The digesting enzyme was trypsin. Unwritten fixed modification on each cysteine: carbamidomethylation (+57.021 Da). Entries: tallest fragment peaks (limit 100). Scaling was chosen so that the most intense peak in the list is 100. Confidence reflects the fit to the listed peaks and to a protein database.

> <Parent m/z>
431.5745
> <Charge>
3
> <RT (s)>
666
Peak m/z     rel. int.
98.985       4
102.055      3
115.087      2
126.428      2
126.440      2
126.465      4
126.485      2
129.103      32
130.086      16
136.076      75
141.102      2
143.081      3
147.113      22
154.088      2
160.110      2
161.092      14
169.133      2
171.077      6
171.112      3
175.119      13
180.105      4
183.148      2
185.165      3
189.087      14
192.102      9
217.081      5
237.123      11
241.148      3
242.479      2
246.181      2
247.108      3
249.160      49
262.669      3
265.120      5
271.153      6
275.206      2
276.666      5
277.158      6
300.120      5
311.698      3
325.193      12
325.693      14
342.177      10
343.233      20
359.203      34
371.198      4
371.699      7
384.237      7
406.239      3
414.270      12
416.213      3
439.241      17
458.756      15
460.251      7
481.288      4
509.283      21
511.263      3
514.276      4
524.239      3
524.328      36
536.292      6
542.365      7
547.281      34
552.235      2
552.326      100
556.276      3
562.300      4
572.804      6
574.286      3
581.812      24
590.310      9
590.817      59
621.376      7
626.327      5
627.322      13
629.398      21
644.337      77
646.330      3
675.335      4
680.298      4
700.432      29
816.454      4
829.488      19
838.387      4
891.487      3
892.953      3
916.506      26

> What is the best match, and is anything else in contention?
LGGRPAPPSTPSR (prob. 0.99)

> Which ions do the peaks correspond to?
- 171.112: b2
- 175.119: y1
- 180.105: y3 2+
- 241.148: b5 2+
- 271.153: int(GGR)
- 276.666: b6 2+
- 325.193: b7 2+
- 342.177: y3-NH3
- 359.203: y3
- 371.198: y7 2+
- 384.237: b4
- 458.756: b10-H2O 2+
- 460.251: y4
- 481.288: b5
- 524.328: a6
- 547.281: y5
- 552.326: b6
- 590.310: y12 2+
- 626.327: y6-H2O
- 644.337: y6
- 916.506: b10-H2O
Probable second peptide in the scan: LYTSEASKAPVK (3+, m/z 431.91): y1 147.113, y2 246.181, y3 343.233, y4 414.270, y5 542.365, y6 629.398, y7 700.432